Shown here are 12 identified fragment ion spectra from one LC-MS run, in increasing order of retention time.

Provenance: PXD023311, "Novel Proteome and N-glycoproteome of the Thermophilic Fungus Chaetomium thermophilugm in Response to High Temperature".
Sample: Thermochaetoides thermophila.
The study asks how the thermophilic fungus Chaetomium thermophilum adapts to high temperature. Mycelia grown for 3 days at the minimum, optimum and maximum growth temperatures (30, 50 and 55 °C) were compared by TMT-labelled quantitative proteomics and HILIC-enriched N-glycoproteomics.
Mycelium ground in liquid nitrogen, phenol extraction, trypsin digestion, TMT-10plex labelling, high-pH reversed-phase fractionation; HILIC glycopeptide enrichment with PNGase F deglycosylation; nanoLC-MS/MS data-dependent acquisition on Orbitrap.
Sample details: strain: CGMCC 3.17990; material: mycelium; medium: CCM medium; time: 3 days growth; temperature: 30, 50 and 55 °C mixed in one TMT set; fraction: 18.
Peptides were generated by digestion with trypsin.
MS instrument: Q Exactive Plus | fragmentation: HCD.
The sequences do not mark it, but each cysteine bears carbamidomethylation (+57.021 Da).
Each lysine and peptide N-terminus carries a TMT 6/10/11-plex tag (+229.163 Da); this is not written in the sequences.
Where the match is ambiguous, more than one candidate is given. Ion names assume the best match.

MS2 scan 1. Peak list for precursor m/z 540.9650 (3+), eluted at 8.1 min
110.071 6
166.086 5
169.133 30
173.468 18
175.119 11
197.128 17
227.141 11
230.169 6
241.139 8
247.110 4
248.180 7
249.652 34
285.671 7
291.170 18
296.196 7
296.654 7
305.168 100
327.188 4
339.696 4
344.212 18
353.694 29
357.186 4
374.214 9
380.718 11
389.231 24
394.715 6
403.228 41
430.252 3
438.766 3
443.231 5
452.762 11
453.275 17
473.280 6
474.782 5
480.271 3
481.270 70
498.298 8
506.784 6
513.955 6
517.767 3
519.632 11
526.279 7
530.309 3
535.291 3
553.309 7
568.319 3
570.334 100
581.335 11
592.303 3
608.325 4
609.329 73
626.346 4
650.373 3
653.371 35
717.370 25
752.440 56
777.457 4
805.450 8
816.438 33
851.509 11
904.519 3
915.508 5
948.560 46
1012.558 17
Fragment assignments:
ion	m/z
y1	175.119
y3	374.214
y4	473.280
y5	570.334
y5++	285.671
y6	717.370
y7	816.438
y8	915.508
y9	1012.558
y9++	506.784
b1	344.212
b2	481.270
b2++	241.139
b3	609.329
b3++	305.168
b4++	353.694
b5	805.450
b5++	403.228
b6	904.519
b6++	452.762
b7++	526.279
y3-NH3	357.186
y5-NH3	553.309
y6-CH4SO	653.371
y7-CH4SO	752.440
y8-CH4SO	851.509
y9-CH4SO	948.560
y9-CH4SO++	474.782
b3-NH3	592.303
b3-NH3++	296.654
b5-NH3++	394.715
b7-NH3++	517.767
a2	453.275
a3	581.335
a5	777.457
precursor-CH4SO+++	519.632
precursor-NH3+++	535.291
internal PV-CO	169.133
internal PV	197.128
internal VM[+15.9949]	247.110
internal PVV	296.196
internal PVVM[+15.9949]	443.231
Imm-H	110.071
whole tag	230.169
Proposed peptide: NHQPVVM[+15.9949]PVAQR - confident, 99%
Mass error: -2.3 ppm

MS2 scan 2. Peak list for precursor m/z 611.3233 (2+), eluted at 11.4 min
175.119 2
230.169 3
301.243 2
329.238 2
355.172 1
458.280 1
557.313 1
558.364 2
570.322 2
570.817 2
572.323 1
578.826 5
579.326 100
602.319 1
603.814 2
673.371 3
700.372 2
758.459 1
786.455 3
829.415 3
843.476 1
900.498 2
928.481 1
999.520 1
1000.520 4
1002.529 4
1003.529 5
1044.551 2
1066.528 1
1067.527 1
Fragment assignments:
ion	m/z
y1	175.119
b1	329.238
b2	458.280
b3	572.323
b4	673.371
b5	786.455
b6	843.476
b7	900.498
y7-CH4SO	700.372
y8-CH4SO	829.415
a1	301.243
a5	758.459
precursor-CH4SO++	579.326
precursor-H2O++	602.319
whole tag	230.169
Proposed peptide: VENTIGGM[+15.9949]R - fairly confident, 90%
Mass error: -5.4 ppm

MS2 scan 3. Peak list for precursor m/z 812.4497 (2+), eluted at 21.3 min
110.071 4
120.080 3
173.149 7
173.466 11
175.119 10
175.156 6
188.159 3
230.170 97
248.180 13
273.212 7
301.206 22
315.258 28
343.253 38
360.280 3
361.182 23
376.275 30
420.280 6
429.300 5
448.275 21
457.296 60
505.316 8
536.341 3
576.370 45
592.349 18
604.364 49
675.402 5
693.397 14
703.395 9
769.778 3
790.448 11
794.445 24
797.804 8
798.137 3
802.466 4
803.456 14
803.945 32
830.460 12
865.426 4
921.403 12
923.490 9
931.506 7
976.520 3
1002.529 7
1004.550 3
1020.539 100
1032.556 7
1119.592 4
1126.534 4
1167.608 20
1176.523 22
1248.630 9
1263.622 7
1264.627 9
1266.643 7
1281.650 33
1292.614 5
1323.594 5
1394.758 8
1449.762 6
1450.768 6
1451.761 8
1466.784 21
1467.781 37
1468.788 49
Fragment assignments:
ion	m/z
y1	376.275
y2	505.316
y3	592.349
y4	693.397
y5	794.445
y6	923.490
y7	1020.539
y8	1167.608
y9	1281.650
b1	343.253
b2	457.296
b3	604.364
b5	830.460
b6	931.506
b7	1032.556
b8	1119.592
b9	1248.630
y7-H2O	1002.529
y9-NH3	1264.627
a1	315.258
a2	429.300
a3	576.370
a5	802.466
precursor-NH3++	803.945
Imm-F	120.080
whole tag	230.170
Proposed peptide: INFPETTSEK - confident, 99%
Mass error: -4.5 ppm

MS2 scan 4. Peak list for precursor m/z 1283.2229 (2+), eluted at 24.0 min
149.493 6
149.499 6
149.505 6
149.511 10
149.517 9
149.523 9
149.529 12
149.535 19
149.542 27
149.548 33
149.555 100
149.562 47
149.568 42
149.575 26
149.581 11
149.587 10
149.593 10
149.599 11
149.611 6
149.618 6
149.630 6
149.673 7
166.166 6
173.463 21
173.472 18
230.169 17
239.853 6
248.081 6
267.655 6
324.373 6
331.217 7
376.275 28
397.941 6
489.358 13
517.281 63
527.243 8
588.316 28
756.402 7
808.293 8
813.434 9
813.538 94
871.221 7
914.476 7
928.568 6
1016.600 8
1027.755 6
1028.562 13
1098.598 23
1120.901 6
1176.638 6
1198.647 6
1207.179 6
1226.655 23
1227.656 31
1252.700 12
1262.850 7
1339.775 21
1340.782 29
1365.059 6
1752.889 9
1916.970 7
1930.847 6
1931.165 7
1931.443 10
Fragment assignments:
ion	m/z
y1	376.275
y2	489.358
y5	813.538
y6	928.568
y11	1339.775
b1	331.217
b3	517.281
b4	588.316
b6	756.402
b7	813.434
b8	914.476
b10	1098.598
b11	1226.655
b17	1752.889
internal PGGISD	527.243
whole tag	230.169
b11 isotope	1227.656
y11 isotope	1340.782
Proposed peptide: TADAPAGTLAQPGGISDPNLIK - fairly confident, 90%
Mass error: +3.8 ppm

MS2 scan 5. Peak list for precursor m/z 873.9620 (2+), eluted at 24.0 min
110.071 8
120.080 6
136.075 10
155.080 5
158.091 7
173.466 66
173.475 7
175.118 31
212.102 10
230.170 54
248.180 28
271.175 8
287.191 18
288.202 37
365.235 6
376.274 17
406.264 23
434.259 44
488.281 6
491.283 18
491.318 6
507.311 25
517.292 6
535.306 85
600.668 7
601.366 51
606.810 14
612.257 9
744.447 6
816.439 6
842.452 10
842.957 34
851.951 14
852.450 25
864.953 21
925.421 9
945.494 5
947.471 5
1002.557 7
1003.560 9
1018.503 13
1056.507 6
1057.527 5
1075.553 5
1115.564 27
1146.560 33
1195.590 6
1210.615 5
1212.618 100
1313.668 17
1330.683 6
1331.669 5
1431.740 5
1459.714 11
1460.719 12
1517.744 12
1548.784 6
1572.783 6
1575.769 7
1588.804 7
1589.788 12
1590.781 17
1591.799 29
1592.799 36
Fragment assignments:
ion	m/z
y1	175.118
y2	288.202
y4	488.281
y5	601.366
y10	1115.564
y11	1212.618
y11++	606.810
y12	1313.668
b1	287.191
b2	434.259
b3	535.306
b6	816.439
b9	1146.560
b11	1330.683
b12	1459.714
y1-NH3	158.091
y2-NH3	271.175
y11-NH3	1195.590
b3-H2O	517.292
a2	406.264
a3	507.311
precursor-H2O++	864.953
internal PPSQSD	612.257
Imm-F	120.080
whole tag	230.170
b12 isotope	1460.719
Proposed peptide: GFTPPSQSDLAELR - confident, 99%
Mass error: -3.2 ppm

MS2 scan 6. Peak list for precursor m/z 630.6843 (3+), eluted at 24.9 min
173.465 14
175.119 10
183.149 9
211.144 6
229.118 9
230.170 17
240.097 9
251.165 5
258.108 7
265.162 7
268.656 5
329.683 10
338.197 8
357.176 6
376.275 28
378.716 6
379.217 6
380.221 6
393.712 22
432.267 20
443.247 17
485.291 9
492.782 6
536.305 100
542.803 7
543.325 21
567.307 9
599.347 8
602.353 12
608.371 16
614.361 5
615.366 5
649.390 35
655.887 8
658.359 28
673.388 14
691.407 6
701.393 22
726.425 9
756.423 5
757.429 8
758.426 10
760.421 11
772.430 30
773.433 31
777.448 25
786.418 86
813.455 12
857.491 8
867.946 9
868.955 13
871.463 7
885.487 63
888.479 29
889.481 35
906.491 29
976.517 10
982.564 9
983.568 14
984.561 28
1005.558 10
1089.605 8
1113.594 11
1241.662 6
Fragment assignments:
ion	m/z
y1	376.275
y2	536.305
y2++	268.656
y3	649.390
y4	777.448
y5	906.491
y6	1005.558
b2	432.267
b4	658.359
b5	786.418
b6	885.487
b7	984.561
b8	1113.594
b9	1241.662
y4-NH3	760.421
y5-H2O	888.479
a5	758.426
a6	857.491
internal VE	229.118
internal EQ-H2O	240.097
internal EQ	258.108
internal EQV	357.176
whole tag	230.170
Proposed peptide: TTPEQVVEQICK - confident, 99%
Mass error: -1.2 ppm

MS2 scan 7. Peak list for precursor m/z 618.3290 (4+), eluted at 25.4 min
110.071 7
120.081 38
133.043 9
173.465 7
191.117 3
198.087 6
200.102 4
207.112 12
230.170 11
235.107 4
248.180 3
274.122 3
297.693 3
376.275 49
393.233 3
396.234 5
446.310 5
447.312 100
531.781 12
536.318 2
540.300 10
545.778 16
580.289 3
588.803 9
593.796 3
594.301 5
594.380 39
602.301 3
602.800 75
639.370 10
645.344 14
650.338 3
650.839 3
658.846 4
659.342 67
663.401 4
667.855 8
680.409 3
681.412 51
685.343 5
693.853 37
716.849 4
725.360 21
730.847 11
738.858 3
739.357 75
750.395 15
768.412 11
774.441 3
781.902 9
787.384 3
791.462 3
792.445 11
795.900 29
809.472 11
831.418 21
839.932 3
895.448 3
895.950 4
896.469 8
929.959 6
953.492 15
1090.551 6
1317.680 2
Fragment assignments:
ion	m/z
y1	376.275
y2	447.312
y3	594.380
y3++	297.693
y4	681.412
y5	809.472
b1	393.233
b2	540.300
b3	639.370
b4	768.412
b5	896.469
b6	953.492
b7	1090.551
b7++	545.778
b8++	602.800
b9	1317.680
b9++	659.342
b10++	739.357
b11++	795.900
b12++	831.418
b13++	895.448
y4-H2O	663.401
y5-H2O	791.462
y5-NH3	792.445
y5-H2O++	396.234
b4-H2O	750.395
b8-H2O++	593.796
b9-H2O++	650.338
b10-NH3++	730.847
b11-NH3++	787.384
b14-H2O++	929.959
internal AQ	200.102
internal SF-CO	207.112
internal SF	235.107
internal IC	274.122
Imm-H	110.071
Imm-F	120.081
Imm-C(cam)	133.043
whole tag	230.170
b9-H2O++ isotope	650.839
b13++ isotope	895.950
Proposed peptide: YFVEQGHNICLAQSFAK - confident, 99%
Mass error: -0.5 ppm

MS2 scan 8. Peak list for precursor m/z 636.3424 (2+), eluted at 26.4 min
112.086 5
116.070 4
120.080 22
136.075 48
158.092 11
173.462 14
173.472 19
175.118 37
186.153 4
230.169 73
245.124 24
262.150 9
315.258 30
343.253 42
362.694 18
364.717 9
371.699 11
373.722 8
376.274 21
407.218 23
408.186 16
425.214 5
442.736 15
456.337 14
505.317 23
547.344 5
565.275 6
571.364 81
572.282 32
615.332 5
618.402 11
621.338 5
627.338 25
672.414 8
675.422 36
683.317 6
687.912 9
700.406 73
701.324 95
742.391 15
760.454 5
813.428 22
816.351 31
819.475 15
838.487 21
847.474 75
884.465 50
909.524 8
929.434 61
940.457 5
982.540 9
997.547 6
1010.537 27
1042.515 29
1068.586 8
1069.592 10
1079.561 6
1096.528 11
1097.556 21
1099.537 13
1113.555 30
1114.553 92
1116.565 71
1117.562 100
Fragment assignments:
ion	m/z
y1	175.118
y2	262.150
y3	425.214
y4	572.282
y5	701.324
y6	816.351
y7	929.434
b1	343.253
b2	456.337
b3	571.364
b4	700.406
b5	847.474
b6	1010.537
y1-NH3	158.092
y2-NH3	245.124
y3-NH3	408.186
y5-H2O	683.317
b7-H2O	1079.561
a1	315.258
a4	672.414
a5	819.475
a6	982.540
precursor-H2O++	627.338
Imm-R-NH3	112.086
Imm-F	120.080
Imm-Y	136.075
whole tag	230.169
Proposed peptide: IIDEFYSR - confident, 99%
Mass error: -4.6 ppm

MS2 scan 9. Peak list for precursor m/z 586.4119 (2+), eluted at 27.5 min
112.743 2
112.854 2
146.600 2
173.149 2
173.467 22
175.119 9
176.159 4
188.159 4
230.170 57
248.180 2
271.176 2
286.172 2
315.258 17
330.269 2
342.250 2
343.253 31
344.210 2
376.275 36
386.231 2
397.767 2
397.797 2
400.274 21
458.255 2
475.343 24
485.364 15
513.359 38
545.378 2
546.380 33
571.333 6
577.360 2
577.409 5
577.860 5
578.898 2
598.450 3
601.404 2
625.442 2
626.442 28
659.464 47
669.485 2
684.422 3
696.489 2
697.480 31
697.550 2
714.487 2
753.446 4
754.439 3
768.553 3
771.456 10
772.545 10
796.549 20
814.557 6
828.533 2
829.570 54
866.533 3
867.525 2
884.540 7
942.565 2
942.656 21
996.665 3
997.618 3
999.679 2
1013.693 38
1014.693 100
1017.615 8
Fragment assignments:
ion	m/z
y1	376.275
y2	475.343
y3	546.380
y4	659.464
y5	772.545
y6	829.570
b1	343.253
b2	400.274
b3	513.359
b4	626.442
b5	697.480
b6	796.549
a1	315.258
a3	485.364
a4	598.450
a5	669.485
a6	768.553
precursor-H2O++	577.409
whole tag	230.170
Proposed peptide: LGILAVK - confident, 99%
Mass error: -1.1 ppm
Apparently also in the isolation window: NNLLSIIR (2+), giving y1 175.119, b2 458.255, y5 601.404, b4 684.422, y6 714.487, b5 771.456, y7 828.533, b6 884.540, b7 997.618

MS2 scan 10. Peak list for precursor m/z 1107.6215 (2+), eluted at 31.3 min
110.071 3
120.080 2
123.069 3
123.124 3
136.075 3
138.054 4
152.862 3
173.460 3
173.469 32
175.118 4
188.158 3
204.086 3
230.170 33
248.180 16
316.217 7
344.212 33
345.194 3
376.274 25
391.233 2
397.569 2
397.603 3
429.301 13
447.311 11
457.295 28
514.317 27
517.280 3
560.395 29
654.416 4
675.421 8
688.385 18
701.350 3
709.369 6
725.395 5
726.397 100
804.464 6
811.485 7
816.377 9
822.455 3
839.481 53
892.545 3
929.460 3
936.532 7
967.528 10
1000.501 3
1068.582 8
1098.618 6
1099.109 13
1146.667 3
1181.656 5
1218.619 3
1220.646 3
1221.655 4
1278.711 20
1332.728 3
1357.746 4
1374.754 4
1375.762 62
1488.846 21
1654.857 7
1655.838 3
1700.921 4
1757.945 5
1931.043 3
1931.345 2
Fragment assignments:
ion	m/z
y1	376.274
y2	447.311
y3	560.395
y4	675.421
y5	804.464
y6	967.528
y7	1068.582
y8	1181.656
y9	1278.711
y10	1375.762
y10++	688.385
y11	1488.846
y13	1700.921
y14	1757.945
b1	344.212
b2	457.295
b3	514.317
b5	726.397
b6	839.481
b7	936.532
b9	1146.667
b13	1654.857
y10-H2O	1357.746
b5-NH3	709.369
b6-NH3	822.455
a1	316.217
a2	429.301
a6	811.485
precursor-H2O++	1098.618
precursor-NH3++	1099.109
internal PPLTYE	701.350
Imm-Y	136.075
whole tag	230.170
Proposed peptide: NLGPDLPPLTYEDLAK - confident, 99%
Mass error: -2.9 ppm

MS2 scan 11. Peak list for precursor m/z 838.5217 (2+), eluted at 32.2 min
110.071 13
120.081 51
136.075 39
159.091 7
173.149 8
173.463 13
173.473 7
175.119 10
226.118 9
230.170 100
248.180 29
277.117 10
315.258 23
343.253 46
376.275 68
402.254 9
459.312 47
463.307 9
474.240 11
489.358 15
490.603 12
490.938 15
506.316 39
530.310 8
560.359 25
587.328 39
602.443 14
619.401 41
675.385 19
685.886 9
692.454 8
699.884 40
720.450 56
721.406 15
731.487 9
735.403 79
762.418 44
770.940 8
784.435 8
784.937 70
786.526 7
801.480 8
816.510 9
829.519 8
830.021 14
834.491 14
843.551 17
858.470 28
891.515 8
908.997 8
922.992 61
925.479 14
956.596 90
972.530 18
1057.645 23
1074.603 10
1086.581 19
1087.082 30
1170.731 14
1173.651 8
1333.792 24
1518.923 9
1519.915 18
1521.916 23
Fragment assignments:
ion	m/z
y1	376.275
y2	489.358
y3	602.443
y4	731.487
y6	956.596
y7	1057.645
y8	1170.731
y9	1333.792
b1	343.253
b2	506.316
b3	619.401
b4	720.450
b7	1074.603
a1	315.258
a4	692.454
precursor-H2O++	829.519
Imm-Y	136.075
whole tag	230.170
precursor-H2O++ isotope	830.021
Proposed peptide: IYLTPQELLK - confident, 99%
Mass error: -2.2 ppm

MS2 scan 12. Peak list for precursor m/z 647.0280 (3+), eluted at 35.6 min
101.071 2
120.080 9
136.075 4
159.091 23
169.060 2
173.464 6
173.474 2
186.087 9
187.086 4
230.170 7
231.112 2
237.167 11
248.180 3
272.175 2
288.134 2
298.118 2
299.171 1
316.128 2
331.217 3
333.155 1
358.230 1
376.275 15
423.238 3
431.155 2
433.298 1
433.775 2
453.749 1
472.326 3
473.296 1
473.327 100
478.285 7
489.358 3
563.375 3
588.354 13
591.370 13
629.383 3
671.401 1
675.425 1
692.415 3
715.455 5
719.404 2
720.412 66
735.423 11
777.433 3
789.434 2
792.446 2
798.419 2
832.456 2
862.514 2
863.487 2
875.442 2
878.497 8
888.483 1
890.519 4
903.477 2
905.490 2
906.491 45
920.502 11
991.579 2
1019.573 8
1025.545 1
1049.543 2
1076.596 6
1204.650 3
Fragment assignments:
ion	m/z
y1	376.275
y2	473.327
y2++	237.167
y3	588.354
y4	735.423
y5	863.487
y6	920.502
b1	331.217
b2	478.285
b3	591.370
b4	720.412
b5	906.491
b6	1019.573
b7	1076.596
b8	1204.650
y5-H2O++	423.238
y6-NH3	903.477
b5-H2O	888.483
a3	563.375
a4	692.415
a5	878.497
a6	991.579
internal GQ	186.087
internal EW-CO	288.134
internal EW-H2O	298.118
internal IGQ	299.171
internal EW	316.128
internal GQF	333.155
Imm-Q	101.071
Imm-F	120.080
Imm-W	159.091
whole tag	230.170
Proposed peptide: TFIEWIGQFDPK - confident, 99%
Mass error: -1.8 ppm